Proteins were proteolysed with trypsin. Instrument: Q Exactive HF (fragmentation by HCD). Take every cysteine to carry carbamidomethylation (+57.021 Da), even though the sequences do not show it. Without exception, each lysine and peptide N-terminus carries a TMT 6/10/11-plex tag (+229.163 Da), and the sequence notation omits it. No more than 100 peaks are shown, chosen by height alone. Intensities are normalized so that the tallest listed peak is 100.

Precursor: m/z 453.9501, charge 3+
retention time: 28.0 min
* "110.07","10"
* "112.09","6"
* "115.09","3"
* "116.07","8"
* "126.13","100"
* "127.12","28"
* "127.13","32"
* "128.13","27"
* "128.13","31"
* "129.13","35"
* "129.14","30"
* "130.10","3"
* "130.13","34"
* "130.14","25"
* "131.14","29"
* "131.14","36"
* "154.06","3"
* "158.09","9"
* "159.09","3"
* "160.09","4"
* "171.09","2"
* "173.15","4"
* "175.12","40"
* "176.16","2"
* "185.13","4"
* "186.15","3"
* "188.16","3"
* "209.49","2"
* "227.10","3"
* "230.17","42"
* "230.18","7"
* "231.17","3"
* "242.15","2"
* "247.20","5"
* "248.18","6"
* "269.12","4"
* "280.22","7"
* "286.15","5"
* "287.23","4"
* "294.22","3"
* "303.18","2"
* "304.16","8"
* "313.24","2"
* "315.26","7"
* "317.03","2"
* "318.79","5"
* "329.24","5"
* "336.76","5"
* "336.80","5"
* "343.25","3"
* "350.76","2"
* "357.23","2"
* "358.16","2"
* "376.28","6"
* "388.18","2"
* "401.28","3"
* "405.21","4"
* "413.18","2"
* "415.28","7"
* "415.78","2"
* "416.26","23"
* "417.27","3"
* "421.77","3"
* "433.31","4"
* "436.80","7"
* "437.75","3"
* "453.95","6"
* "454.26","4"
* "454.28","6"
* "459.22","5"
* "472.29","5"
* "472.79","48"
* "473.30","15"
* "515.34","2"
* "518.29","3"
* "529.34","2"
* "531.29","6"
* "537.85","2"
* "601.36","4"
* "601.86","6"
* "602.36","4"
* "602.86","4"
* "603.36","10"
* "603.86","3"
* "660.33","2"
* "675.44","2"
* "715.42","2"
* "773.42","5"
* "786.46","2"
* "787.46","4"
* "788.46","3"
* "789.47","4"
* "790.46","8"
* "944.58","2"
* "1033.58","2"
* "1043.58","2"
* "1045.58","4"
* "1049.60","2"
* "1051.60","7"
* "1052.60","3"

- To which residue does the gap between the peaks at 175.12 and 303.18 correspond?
  They sit 128.06 apart, and that matches glutamine (Q) (residue mass 128.06).

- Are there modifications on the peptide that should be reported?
  None.

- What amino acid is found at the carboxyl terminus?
  Arginine, R.

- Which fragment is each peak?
  126.13 -> reporter ion, 472.79 -> b(4)^2+, 230.17 -> cleaved tag, 175.12 -> y(1), 131.14 -> reporter ion, 129.13 -> reporter ion, 130.13 -> reporter ion, 127.13 -> reporter ion, 128.13 -> reporter ion, 129.14 -> reporter ion, 131.14 -> reporter ion, 127.12 -> reporter ion, 128.13 -> reporter ion, 130.14 -> reporter ion, 416.26 -> y(3), 473.30 -> b(4)^2+ 13C, 158.09 -> y(1)-17, 415.28 -> b(3)^2+, 453.95 -> p^3+, 454.28 -> p^3+ 13C, 531.29 -> y(4), 112.09 -> R-17 immonium, 773.42 -> y(6), 286.15 -> y(2)-17, 294.22 -> b(1)^2+, 417.27 -> y(3) 13C, 231.17 -> cleaved tag 13C, 303.18 -> y(2), 350.76 -> b(2)^2+, 944.58 -> b(4), 415.78 -> b(3)^2+ 13C, 529.34 -> b(5)^2+, 358.16 -> IED internal, 660.33 -> y(5)

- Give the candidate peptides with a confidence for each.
  KIEDLQR
Match confidence: 99%
Other possibilities: none

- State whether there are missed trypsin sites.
  Uncut after K1; total 1.